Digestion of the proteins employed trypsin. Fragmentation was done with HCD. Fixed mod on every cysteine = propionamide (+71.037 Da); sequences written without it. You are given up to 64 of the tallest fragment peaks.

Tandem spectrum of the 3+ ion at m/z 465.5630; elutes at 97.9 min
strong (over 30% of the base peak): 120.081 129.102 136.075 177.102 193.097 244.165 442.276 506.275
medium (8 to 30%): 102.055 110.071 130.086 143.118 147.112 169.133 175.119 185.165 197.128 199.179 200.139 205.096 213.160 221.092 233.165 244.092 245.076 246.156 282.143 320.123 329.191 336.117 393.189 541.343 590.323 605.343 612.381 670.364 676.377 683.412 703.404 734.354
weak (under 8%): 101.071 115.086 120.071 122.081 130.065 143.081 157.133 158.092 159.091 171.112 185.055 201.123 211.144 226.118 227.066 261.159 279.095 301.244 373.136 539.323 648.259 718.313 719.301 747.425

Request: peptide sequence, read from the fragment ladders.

A neutral mass of 1393.667 Da follows from the precursor at m/z 465.5630 with charge 3+.

The y ions, taken from the C-terminus, build up from water plus a proton (19.018):
y1 175.119: +156.101 = R
y2 246.156: +71.037 = A
y3 393.189: +147.033 = M(+15.99)
y4 506.275: +113.086 = L/I
y5 605.343: +99.068 = V
y6 676.377: +71.034 = A
y7 747.425: +71.048 = A
Delta (MH+ - last y): 647.25 = a gap that this step does not resolve

Start at 1.007 (a proton) and follow the b series from the N-terminus:
b2 205.096: +204.089 = perhaps F + G (order unknown)
b3 320.123: +115.027 = D
b 648.259: +328.136 = a gap that this step does not resolve
b 719.301: +71.042 = A

That gives [gap 204.089]D[gap 328.136]AAVLM(+15.99)AR; these steps do not settle the rest. Leu and Ile weigh the same, so both are written L.

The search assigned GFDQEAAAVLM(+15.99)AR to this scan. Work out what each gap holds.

204.089 Da is GF, whose residues add up to 204.090.
328.136 Da is QEA, whose residues add up to 328.138.
The peptide's calculated mass is 1393.666 Da.

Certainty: 99%
Annotation:
y(1): 175.119
y(2): 246.156
y(3): 393.189
y(4): 506.275
y(5): 605.343
y(6): 676.377
y(7): 747.425
b(2): 205.096
b(3): 320.123
b(6): 648.259
b(7): 719.301
y(1)-NH3: 158.092
y(3)-CH4SO: 329.191
y(4)-CH4SO: 442.276
y(5)-CH4SO: 541.343
y(6)-CH4SO: 612.381
a(2): 177.102
internal DQE: 373.136
imm(Q): 101.071
imm(E): 102.055
imm(F): 120.081